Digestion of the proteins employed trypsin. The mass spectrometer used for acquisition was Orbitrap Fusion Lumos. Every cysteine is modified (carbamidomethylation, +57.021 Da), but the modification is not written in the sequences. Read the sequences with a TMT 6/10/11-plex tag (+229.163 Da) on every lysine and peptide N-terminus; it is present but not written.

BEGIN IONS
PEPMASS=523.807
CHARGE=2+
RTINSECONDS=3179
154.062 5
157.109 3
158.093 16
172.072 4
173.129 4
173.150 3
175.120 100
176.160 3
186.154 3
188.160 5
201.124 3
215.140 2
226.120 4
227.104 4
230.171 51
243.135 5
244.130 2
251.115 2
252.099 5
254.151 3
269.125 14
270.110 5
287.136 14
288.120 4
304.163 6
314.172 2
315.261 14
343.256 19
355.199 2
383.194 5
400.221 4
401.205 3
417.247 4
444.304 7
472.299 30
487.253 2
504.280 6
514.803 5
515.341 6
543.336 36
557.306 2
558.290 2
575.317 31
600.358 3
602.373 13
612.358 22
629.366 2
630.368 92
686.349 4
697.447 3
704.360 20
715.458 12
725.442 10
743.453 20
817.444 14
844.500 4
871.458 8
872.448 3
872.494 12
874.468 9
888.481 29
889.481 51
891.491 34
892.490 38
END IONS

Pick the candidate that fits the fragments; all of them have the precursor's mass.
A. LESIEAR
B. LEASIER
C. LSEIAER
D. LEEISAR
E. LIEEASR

The peptide is LEASIER (B). b and y ions matched to peaks: 6 for A, 12 for B, 6 for C, 6 for D and 4 for E.

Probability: 0.99
Peak labels: 175.120 -> y1 +R; 304.163 -> y2 +E; 417.247 -> y3 +I; 504.280 -> y4 +S; 575.317 -> y5 +A; 704.360 -> y6 +E; 343.256 -> b1 +L; 472.299 -> b2 +E; 543.336 -> b3 +A; 630.368 -> b4 +S; 743.453 -> b5 +I; 872.494 -> b6 +E; 157.109 -> y1-H2O; 158.093 -> y1-NH3; 287.136 -> y2-NH3; 400.221 -> y3-NH3; 487.253 -> y4-NH3; 244.130 -> y4-NH3^2; 557.306 -> y5-H2O; 558.290 -> y5-NH3; 686.349 -> y6-H2O; 612.358 -> b4-H2O; 725.442 -> b5-H2O; 315.261 -> a1; 444.304 -> a2; 515.341 -> a3; 602.373 -> a4; 715.458 -> a5; 844.500 -> a6; 514.803 -> p-H2O^2; 173.129 -> internal SI-CO; 201.124 -> internal SI; 215.140 -> internal IE-CO; 243.135 -> internal IE; 270.110 -> internal EAS-H2O; 288.120 -> internal EAS; 401.205 -> internal EASI; 230.171 -> cleaved tag